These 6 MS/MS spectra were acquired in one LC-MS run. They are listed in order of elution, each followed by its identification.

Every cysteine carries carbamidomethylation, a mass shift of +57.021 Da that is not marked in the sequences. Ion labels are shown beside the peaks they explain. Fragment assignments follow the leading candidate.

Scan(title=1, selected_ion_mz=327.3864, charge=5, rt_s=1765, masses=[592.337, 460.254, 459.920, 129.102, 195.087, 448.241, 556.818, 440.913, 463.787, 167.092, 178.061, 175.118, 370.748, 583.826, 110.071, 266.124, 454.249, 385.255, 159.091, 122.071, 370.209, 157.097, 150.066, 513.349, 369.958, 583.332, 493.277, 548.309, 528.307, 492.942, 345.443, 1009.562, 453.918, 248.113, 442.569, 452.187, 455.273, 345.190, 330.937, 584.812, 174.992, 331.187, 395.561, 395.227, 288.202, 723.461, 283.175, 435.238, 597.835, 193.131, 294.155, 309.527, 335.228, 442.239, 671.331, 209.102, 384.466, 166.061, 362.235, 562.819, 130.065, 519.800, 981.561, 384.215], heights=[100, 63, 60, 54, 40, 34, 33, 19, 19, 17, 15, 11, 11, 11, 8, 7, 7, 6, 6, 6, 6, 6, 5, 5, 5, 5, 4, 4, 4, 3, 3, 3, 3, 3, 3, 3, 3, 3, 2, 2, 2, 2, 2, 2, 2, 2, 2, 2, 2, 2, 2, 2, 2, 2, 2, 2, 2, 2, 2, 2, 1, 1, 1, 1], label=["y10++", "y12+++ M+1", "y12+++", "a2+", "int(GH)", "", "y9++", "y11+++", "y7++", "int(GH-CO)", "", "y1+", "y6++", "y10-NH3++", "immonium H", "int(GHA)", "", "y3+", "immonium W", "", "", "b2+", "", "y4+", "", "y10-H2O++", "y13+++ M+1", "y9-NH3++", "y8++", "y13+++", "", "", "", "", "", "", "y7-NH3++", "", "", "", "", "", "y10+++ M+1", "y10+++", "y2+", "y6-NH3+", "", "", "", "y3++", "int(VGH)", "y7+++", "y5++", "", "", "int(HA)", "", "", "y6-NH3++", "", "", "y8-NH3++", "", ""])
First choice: VGVGHAGEWARKPLR
Match probability: 99%
Other possibilities: n/a
Formula: C73H117N25O18
Precursor error: -3.2 ppm

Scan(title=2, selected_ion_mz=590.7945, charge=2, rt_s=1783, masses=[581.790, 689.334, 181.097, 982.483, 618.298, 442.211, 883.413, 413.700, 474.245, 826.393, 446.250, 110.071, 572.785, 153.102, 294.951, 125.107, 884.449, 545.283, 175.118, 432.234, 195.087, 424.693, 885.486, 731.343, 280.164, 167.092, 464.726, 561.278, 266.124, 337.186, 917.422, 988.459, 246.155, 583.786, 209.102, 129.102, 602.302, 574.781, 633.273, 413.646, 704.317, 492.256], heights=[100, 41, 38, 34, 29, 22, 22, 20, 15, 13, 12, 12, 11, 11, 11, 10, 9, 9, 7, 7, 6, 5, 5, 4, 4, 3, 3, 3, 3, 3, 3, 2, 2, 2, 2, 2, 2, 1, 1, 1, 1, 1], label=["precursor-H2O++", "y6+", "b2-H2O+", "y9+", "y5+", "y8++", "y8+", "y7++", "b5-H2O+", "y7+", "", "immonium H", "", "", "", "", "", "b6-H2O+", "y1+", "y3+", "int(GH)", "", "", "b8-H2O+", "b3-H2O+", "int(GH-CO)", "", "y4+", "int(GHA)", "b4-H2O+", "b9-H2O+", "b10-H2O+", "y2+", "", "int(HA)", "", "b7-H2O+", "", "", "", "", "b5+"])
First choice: [+42.0106]-VGVGHAGEWAR
Match probability: 99%
Other possibilities: n/a
Formula: C52H77N17O15
Precursor error: -3.4 ppm

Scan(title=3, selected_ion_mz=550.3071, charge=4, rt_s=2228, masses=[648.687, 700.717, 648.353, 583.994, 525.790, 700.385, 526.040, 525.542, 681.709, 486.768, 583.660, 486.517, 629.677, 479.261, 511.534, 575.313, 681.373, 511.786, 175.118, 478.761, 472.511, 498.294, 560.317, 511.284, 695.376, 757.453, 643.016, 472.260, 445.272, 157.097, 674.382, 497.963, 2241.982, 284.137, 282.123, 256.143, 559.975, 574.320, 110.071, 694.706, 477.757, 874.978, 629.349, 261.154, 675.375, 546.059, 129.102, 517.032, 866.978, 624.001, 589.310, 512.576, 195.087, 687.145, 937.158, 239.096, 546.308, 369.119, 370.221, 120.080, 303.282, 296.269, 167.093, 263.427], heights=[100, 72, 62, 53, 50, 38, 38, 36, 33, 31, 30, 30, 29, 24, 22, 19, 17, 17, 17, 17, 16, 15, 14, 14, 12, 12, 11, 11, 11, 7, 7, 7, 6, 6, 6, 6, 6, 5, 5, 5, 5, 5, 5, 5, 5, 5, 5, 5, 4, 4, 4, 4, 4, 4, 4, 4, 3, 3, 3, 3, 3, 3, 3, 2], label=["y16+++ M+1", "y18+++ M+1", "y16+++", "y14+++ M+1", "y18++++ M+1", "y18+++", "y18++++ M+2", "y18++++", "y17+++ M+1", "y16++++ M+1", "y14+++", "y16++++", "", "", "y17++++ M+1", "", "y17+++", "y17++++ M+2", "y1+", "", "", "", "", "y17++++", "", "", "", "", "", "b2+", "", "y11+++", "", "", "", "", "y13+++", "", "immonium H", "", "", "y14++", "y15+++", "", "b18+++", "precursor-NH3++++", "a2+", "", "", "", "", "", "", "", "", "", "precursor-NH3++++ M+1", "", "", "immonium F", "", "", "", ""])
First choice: VGVGHAGEWARKPLRFYVR
Match probability: 90%
Other possibilities: n/a
Formula: C102H156N32O23
Precursor error: -1.3 ppm

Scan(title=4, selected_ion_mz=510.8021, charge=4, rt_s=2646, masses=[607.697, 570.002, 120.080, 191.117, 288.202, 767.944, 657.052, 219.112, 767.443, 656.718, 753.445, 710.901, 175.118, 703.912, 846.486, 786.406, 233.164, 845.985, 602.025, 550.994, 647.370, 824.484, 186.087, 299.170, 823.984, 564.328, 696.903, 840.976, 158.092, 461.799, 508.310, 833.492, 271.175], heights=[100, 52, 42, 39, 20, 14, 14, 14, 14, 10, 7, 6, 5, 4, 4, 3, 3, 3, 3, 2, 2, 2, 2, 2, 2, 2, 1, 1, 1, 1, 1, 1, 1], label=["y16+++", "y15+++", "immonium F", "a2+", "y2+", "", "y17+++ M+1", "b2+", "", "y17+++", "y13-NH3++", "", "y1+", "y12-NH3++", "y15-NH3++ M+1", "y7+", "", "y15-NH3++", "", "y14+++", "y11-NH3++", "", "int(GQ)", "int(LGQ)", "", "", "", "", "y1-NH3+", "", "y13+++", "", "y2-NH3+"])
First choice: AFLGQVLVRRLPNGTELR at M+1
Match probability: 90%
Other possibilities: n/a
Formula: C91H155N29O24

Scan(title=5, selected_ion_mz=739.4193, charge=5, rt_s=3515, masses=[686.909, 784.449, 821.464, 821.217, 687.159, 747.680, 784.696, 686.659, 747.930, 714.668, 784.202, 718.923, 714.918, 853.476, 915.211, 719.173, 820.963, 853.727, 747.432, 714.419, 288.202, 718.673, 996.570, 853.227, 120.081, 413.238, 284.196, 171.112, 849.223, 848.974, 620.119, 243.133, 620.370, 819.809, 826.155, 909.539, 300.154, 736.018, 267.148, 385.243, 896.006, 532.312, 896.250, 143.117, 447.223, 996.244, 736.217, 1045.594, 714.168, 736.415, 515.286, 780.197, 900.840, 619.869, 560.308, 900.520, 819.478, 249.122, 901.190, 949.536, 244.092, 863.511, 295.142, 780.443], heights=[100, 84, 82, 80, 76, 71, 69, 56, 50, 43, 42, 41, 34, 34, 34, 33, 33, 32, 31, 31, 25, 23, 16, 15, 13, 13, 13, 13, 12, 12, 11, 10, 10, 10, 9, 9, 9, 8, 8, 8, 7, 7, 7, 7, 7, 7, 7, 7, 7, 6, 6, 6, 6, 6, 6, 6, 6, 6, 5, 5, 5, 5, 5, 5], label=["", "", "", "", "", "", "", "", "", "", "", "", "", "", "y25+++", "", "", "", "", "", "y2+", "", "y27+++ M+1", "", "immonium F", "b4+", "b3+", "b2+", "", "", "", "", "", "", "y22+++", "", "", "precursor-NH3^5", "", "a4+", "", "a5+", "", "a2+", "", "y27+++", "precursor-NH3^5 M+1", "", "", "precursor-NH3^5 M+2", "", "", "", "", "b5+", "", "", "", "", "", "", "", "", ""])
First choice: LGLEFFDQPAVPLARAFLGQVLVRRLPNGTELR
Match probability: 90%
Other possibilities: n/a
Formula: C170H274N48O44
Precursor error: -2.1 ppm

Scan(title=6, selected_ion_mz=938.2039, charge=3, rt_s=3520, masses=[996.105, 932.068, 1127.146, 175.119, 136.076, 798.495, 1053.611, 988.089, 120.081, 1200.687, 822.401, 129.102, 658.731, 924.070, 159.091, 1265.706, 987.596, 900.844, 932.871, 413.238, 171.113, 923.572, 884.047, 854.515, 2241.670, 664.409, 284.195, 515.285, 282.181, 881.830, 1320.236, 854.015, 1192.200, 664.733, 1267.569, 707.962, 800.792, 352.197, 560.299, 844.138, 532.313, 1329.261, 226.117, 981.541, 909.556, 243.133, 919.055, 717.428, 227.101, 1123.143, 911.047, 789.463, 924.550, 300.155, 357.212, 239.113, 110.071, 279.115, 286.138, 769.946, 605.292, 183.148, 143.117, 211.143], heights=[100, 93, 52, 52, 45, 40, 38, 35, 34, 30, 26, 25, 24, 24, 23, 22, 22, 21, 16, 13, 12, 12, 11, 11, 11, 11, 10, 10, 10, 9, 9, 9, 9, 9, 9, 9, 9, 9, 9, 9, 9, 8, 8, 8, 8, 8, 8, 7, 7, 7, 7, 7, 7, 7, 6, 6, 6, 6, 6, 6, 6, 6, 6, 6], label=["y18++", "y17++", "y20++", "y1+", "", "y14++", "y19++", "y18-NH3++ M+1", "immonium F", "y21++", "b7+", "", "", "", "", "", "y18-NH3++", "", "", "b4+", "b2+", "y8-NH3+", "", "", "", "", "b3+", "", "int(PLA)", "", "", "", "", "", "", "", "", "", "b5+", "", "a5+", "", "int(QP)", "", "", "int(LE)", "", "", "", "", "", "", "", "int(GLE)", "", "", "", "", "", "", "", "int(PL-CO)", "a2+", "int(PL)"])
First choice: LGLEFFDQPAVPLARAFLGQVLVRR
Match probability: 90%
Other possibilities: n/a
Formula: C132H210N36O32
Precursor error: -0.5 ppm

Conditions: Sample origin: Homo sapiens. Enzymatic digestion was performed using trypsin. The spectra were recorded with HCD fragmentation.